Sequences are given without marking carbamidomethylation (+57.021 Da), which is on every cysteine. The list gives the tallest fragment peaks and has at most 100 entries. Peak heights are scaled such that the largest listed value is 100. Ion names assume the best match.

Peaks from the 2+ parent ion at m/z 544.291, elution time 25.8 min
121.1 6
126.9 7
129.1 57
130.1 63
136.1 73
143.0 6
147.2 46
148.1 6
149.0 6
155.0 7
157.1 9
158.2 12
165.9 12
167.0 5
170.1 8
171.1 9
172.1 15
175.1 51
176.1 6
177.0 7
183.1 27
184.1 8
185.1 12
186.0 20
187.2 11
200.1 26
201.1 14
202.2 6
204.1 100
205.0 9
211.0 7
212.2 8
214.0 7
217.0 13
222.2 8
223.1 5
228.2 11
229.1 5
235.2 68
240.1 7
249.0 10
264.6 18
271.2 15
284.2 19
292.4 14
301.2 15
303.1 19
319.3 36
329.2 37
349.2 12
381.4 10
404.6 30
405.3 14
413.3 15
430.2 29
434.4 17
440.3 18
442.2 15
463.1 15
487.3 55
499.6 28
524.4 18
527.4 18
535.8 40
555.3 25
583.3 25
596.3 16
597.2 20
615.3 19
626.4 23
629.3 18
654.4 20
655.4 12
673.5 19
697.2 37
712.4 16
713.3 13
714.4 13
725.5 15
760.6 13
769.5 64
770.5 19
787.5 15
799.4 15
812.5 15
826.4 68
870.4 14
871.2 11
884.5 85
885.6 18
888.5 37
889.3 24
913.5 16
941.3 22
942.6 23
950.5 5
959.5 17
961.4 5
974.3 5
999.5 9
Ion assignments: 147.2 y1, 204.1 y2, 319.3 y3, 329.2 b3, 442.2 b4, 555.3 b5, 654.4 b6, 769.5 b7, 884.5 b8, 129.1 y1-H2O, 130.1 y1-NH3, 155.0 b2-H2O, 301.2 a3 or y3-H2O, 535.8 prec-H2O^2, 770.5 b7 isotope, 885.6 b8 isotope
What it could be:
1. GDRLLVDDGK, very strong
PTMs: none
Monoisotopic mass: 1086.5669 Da
Explained intensity: 31%
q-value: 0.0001
Source protein: Pyruvate kinase (pyk, I7GAS3)
Position in protein: 119-128
Residues whose order the peaks leave open: G1-R3

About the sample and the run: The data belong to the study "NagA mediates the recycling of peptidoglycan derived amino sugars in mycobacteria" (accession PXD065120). This sample is of Mycolicibacterium smegmatis origin. Experimental condition: material: whole cells; medium: Middlebrook 7H9; time: mid-exponential phase (OD600 0.8); genotype: nagA deletion mutant. The proteins had been digested by trypsin. Instrument for these spectra: Orbitrap Fusion. Expect fragment mass errors of up to 0.5 m/z.